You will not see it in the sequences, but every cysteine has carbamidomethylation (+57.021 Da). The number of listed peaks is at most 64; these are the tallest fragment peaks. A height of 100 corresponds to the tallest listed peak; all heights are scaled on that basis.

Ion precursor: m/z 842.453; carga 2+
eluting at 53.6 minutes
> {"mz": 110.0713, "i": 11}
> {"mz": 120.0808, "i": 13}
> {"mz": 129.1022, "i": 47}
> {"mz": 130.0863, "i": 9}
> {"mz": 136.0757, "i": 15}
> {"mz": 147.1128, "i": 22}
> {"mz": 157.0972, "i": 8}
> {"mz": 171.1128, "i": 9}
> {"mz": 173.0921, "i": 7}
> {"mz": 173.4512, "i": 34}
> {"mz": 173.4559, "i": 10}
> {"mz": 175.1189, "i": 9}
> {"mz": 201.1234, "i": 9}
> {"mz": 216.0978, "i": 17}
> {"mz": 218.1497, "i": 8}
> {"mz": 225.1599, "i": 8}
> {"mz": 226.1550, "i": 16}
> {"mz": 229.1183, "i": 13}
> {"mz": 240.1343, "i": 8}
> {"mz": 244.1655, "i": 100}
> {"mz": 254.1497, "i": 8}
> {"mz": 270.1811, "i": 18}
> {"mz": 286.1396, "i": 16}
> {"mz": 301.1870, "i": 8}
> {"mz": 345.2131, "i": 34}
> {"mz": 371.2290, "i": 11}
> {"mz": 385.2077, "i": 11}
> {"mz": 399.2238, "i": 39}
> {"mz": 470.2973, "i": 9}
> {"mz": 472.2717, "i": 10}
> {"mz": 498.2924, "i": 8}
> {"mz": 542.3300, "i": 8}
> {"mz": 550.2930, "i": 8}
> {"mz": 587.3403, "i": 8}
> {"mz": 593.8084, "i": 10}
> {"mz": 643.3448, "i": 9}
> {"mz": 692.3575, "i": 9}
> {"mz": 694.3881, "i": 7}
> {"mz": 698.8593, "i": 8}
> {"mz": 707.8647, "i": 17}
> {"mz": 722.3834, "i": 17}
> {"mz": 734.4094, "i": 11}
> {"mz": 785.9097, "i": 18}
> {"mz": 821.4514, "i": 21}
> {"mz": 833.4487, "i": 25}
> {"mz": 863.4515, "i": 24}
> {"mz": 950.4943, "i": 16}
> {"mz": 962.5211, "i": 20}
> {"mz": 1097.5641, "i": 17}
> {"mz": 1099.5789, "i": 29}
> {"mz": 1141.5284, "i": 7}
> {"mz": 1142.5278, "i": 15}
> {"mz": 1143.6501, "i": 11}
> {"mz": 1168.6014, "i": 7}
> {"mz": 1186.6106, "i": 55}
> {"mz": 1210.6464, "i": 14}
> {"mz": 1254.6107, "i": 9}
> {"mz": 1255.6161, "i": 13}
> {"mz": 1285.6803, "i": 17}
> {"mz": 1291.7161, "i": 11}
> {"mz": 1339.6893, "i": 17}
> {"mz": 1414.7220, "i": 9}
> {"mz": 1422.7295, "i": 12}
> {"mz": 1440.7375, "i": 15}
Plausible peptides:
1. LGVEVSHVEFLETPK | 99%
Mods: none
Theoretical neutral mass: 1682.8879 Da
Matched intensity: 78%
Cleavages seen: 14 of 14
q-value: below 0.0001
Source protein: 6-carboxy-5,6,7,8-tetrahydropterin synthase (queD, A0AA86AN84)
Annotated peaks: immonium H (110.0713) | immonium F (120.0808) | y1-H2O (129.1022) | y1-NH3 (130.0863) | y1 (147.1128) | GV internal (157.0972) | b2 (171.1128) | VE-CO internal (201.1234) | y2-H2O (226.1550) | VE internal (229.1183) | y2 (244.1655) | b3 (270.1811) | GVE internal (286.1396) | y3 (345.2131) | a4 (371.2290) | GVEV internal (385.2077) | b4 (399.2238) | a5 (470.2973) | b5 (498.2924) | y9 2+ (550.2930) | y5 (587.3403) | y10 2+ (593.8084) | y11 2+ (643.3448) | a7 (694.3881) | y12-H2O 2+ (698.8593) | y12 2+ (707.8647) | b7 (722.3834) | y6 (734.4094) | y14 2+ (785.9097) | b8 (821.4514) | p-H2O 2+ (833.4487) | y7 (863.4515) | b9 (950.4943) | y8 (962.5211) | b10 (1097.5641) | y9 (1099.5789) | y10-H2O (1168.6014) | y10 (1186.6106) | b11 (1210.6464) | y11 (1285.6803) | b12 (1339.6893) | y12 (1414.7220) | b13-H2O (1422.7295) | b13 (1440.7375)

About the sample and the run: Species listed for the study: Sulfurospirillum multivorans and Sulfurospirillum cavolei NBRC 109482. Conditions of this sample: material: cells; extract: crude extract, short SDS gel cleanup. Peptides were generated by digestion with trypsin. MS2 spectra: HCD, acquired on Orbitrap Fusion.